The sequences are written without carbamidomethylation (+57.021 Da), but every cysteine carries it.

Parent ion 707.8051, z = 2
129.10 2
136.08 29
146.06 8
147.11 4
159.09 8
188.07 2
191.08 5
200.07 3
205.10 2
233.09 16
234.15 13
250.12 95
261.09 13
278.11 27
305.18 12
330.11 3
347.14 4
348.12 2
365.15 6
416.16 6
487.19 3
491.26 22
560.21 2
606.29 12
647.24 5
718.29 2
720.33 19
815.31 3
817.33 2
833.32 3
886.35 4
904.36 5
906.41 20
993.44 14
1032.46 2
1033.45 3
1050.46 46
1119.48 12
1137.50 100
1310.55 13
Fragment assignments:
m/z 147.11: y1+
m/z 234.15: y2+
m/z 305.18: y3+
m/z 491.26: y4+
m/z 606.29: y5+
m/z 720.33: y6+
m/z 906.41: y7+
m/z 993.44: y8+
m/z 1050.46: y9+
m/z 1137.50: y10+
m/z 278.11: b2+
m/z 365.15: b3+
m/z 129.10: y1-H2O+
m/z 1032.46: y9-H2O+
m/z 1033.45: y9-NH3+
m/z 1119.48: y10-H2O+
m/z 261.09: b2-NH3+
m/z 347.14: b3-H2O+
m/z 348.12: b3-NH3+
m/z 250.12: a2+
m/z 416.16: internal WND
m/z 487.19: internal NDWA
m/z 136.08: Imm-Y
m/z 159.09: Imm-W
Interpretation: NYSGSWNDWASK
How sure: 99%
Calculated mass: 1413.5949 Da; Intensity explained: 86%; Bond coverage: 10 of 11; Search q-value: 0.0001; Source protein: Thiosulfate sulfurtransferase, mitochondrial (LOC113500775, A0A7E5W9V7); Taxon: Trichoplusia ni; Precursor neutral mass: 1413.596 Da

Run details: Species in the dataset: Spodoptera frugiperda and Trichoplusia ni. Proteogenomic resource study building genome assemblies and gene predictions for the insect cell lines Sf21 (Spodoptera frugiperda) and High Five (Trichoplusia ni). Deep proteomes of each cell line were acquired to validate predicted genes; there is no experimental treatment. Recorded for this sample: strain: High Five; material: cells; extract: tryptic peptides, high pH reversed-phase prefractionated; method: MaxQuant Andromeda peak list, HCD FTMS. Digestion enzyme: trypsin. Fragment peaks have been charge-reduced to 1+ wherever their charge could be determined.